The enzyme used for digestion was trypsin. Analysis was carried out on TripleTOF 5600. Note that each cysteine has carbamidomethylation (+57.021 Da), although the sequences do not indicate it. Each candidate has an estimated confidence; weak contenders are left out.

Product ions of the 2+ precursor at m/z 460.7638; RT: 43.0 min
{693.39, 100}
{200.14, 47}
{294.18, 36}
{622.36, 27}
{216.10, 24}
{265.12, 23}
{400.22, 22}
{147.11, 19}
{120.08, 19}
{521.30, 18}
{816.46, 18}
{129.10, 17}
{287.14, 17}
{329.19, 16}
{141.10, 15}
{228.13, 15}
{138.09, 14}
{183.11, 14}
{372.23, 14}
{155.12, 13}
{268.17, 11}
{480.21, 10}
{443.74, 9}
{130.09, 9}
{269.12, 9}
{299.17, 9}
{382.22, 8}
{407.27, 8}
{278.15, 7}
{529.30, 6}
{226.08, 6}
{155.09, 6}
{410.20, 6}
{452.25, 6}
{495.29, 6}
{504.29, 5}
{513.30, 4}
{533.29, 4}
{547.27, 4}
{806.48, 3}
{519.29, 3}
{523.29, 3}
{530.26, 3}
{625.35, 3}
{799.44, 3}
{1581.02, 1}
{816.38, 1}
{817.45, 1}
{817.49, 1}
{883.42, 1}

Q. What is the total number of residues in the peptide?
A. Residues: 8.

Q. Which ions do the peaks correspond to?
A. 147.11 [y_1], 294.18 [y_2], 407.27 [y_3], 521.30 [y_4], 622.36 [y_5], 693.39 [y_6], 806.48 [y_7], 228.13 [b_2], 299.17 [b_3], 400.22 [b_4], 130.09 [y_1-NH3], 504.29 [y_4-NH3], 382.22 [b_4-H2O], 200.14 [a_2], 372.23 [a_4], 452.25 [precursor-NH3^2+], 216.10 [internal TN], 269.12 [internal ATN-H2O], 287.14 [internal ATN], 120.08 [imm F]

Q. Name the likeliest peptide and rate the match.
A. NLATNLFK
Posterior probability: 0.99

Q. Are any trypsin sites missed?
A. It has none.

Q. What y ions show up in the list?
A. y1, y2, y3, y4, y5, y6 and y7.

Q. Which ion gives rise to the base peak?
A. The identity of the m/z 693.39 peak is y_6: the last 6 residues (ATNLFK), charge 1+.